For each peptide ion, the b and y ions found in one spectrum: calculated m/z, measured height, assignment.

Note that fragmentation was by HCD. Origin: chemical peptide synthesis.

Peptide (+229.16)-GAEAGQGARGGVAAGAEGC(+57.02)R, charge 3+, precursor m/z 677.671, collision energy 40
175.119;75(y1) 287.192;20(b1) 335.150;7(y2) 358.229;22(b2) 360.658;2(y7²⁺)
392.171;100(y3) 487.271;62(b3) 514.278;25(b9²⁺) 521.214;12(y4) 542.788;3(b10²⁺)
558.308;42(b4) 571.299;7(b11²⁺) 580.783;5(y12²⁺) 592.251;10(y5) 615.330;42(b5)
620.833;23(b12²⁺) 644.812;10(y14²⁺) 649.272;50(y6) 656.352;48(b13²⁺) 691.871;30(b14²⁺)
708.842;3(y15²⁺) 720.381;78(b15²⁺) 737.352;13(y16²⁺) 743.389;38(b6) 755.900;55(b16²⁺)
772.871;57(y17²⁺) 791.346;75(y8) 800.410;33(b7) 820.421;60(b17²⁺) 837.392;13(y18²⁺)
848.932;27(b18²⁺) 871.447;27(b8) 872.911;12(y19²⁺) 890.415;15(y9) 928.947;45(b19²⁺)
947.436;23(y10) 1004.458;93(y11) 1673.777;2(y18)

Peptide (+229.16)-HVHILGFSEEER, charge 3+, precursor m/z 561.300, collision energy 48
175.119;21(y1) 184.118;1(b1²⁺) 302.182;17(b3²⁺) 304.162;15(y2) 358.724;1(b4²⁺)
367.229;100(b1) 433.204;5(y3) 466.298;75(b2) 562.247;2(y4) 603.356;14(b3)
649.279;4(y5) 796.347;2(y6) 853.369;9(y7) 966.453;6(y8) 1079.537;1(y9)

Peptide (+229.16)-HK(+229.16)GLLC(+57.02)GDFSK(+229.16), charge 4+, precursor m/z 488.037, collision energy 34
232.158;4(y2²⁺) 261.174;3(b3³⁺) 298.869;7(b4³⁺) 305.692;4(y3²⁺) 336.564;3(b5³⁺)
362.747;6(b2²⁺) 367.229;2(b1) 376.276;60(y1) 391.258;21(b3²⁺) 447.257;19(b8³⁺)
447.800;73(b4²⁺) 463.308;97(y2) 504.342;76(b5²⁺) 584.357;13(b6²⁺) 610.376;27(y3)
612.868;17(b7²⁺) 670.381;100(b8²⁺) 725.403;4(y4) 743.916;3(b9²⁺) 782.425;6(y5)
942.455;2(y6)

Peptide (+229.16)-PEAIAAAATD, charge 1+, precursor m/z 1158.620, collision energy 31
456.266;41(b2) 527.303;83(b3) 640.387;96(b4) 711.424;100(b5) 782.461;99(b6)
853.498;85(b7) 924.535;52(b8) 1025.583;16(b9)

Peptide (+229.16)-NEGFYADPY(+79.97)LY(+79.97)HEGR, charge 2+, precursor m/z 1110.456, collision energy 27
175.119;3(y1) 232.140;7(y2) 344.213;5(b1) 361.183;3(y3) 473.256;10(b2)
498.242;5(y4) 530.277;3(b3) 677.346;8(b4) 741.272;3(y5) 840.409;8(b5)
854.356;3(y6) 911.446;10(b6) 1026.473;100(b7) 1194.438;77(y8) 1309.465;5(y9)
1380.502;3(y10) 1479.640;1(b10) 1543.565;2(y11) 1747.655;3(y13)

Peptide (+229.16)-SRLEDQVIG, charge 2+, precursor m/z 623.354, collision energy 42
189.123;6(y2) 358.219;9(b4²⁺) 415.732;100(b5²⁺) 473.303;3(b2) 479.761;45(b6²⁺)
529.296;9(b7²⁺) 585.838;2(b8²⁺) 715.430;2(b4) 830.457;19(b5) 958.516;14(b6)
1057.584;3(b7)

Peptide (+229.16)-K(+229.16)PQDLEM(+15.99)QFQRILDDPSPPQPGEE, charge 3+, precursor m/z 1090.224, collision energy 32
148.060;2(y1) 277.103;3(y2) 334.124;5(y3) 431.177;100(y4) 464.287;6(b4²⁺)
520.829;1(b5²⁺) 585.350;2(b6²⁺) 587.428;23(b1) 656.289;7(y6) 722.897;2(b8²⁺)
753.341;68(y7) 796.431;2(b9²⁺) 840.373;2(y8) 860.461;2(b10²⁺) 927.566;11(b4)
937.426;6(y9) 938.511;4(b11²⁺) 995.053;3(b12²⁺) 1051.595;7(b13²⁺) 1052.453;1(y10)
1109.109;23(b14²⁺) 1166.622;51(b15²⁺) 1215.149;3(b16²⁺) 1258.665;31(b17²⁺) 1419.747;20(b20²⁺)

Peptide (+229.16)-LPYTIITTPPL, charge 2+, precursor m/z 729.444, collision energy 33
229.155;30(y2) 326.207;100(y3) 343.254;10(b1) 427.255;1(y4) 704.418;10(b4)
817.502;23(b5) 930.586;12(b6) 1031.634;11(b7) 1132.682;10(b8)

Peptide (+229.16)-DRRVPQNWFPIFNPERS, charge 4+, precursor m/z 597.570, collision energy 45
244.627;9(y4²⁺) 262.151;21(y2) 327.865;7(b6³⁺) 329.203;3(b3²⁺) 345.197;35(b1)
365.879;27(b7³⁺) 391.194;9(y3) 427.264;3(b5²⁺) 427.905;21(b8³⁺) 476.928;4(b9³⁺)
488.246;63(y4) 491.293;12(b6²⁺) 501.298;4(b2) 548.315;100(b7²⁺) 602.289;29(y5)
641.354;38(b8²⁺) 714.889;28(b9²⁺) 749.358;48(y6) 763.415;10(b10²⁺) 862.442;8(y7)
959.495;21(y8)

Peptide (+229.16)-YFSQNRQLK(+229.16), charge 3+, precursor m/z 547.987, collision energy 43
376.276;100(y1) 387.263;6(y4²⁺) 393.234;59(b1) 489.360;49(y2) 513.272;12(b6²⁺)
540.302;48(b2) 577.301;6(b7²⁺) 617.418;25(y3) 625.364;12(y8²⁺) 627.334;30(b3)
755.393;16(b4) 869.435;12(b5)